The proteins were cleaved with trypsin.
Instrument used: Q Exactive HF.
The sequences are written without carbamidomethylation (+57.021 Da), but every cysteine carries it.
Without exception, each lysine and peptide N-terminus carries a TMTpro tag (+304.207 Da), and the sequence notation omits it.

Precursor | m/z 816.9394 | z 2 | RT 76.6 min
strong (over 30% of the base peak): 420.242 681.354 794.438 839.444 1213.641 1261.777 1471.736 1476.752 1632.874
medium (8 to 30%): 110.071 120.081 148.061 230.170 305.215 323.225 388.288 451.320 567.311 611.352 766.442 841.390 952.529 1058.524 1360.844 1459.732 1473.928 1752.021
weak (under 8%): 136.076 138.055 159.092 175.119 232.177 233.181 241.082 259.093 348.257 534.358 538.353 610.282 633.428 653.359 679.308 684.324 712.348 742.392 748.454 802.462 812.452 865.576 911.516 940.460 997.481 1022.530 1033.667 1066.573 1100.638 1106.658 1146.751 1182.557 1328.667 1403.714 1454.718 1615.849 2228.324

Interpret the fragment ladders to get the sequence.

In neutral form, the 2+ precursor at m/z 816.9394 has a mass of 1631.864 Da.

y series | from C-terminus | start H2O + H+ (19.018):
y1 451.320: +432.302 = K(+304.21)
y2 611.352: +160.032 = C(+57.02)
y3 742.392: +131.040 = M
y4 839.444: +97.052 = P
y5 952.529: +113.085 = L/I
y6 1066.573: +114.044 = N
y7 1213.641: +147.068 = F
From the last y ion to the intact peptide (MH+): 419.23 = a gap consistent with D, after taking off the terminal +304.21

Reading the b ions from the N-terminus, with a proton (1.007) as the start:
b1 420.242: +419.235 = a gap consistent with D, after taking off the terminal +304.21
b2 567.311: +147.069 = F
b3 681.354: +114.043 = N
b4 794.438: +113.084 = L/I
b6 1022.530: +228.092 = perhaps D + L/I, or E + V, or M + P, or N + N (order unknown)
b7 1182.557: +160.027 = C(+57.02)
Spacing between the final b ion and MH+ minus water: 432.30 = K(+304.21)

These steps get as far as <419.235>FNLPMCK, leaving the gaps open. Read L as L or I.

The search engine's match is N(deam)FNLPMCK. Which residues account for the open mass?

(tmtpro)-N(deam) accounts for the 419.235 gap (calc. 419.234).
Total: 1631.866 Da calculated, 1631.864 Da from the precursor.

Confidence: 99%
Fragment assignments: 451.320 is y(1); 611.352 is y(2); 742.392 is y(3); 839.444 is y(4); 952.529 is y(5); 1066.573 is y(6); 1213.641 is y(7); 420.242 is b(1); 567.311 is b(2); 681.354 is b(3); 794.438 is b(4); 1022.530 is b(6); 1182.557 is b(7); 653.359 is a(3); 766.442 is a(4); 1632.874 is precursor; 120.081 is immonium F; 305.215 is whole tag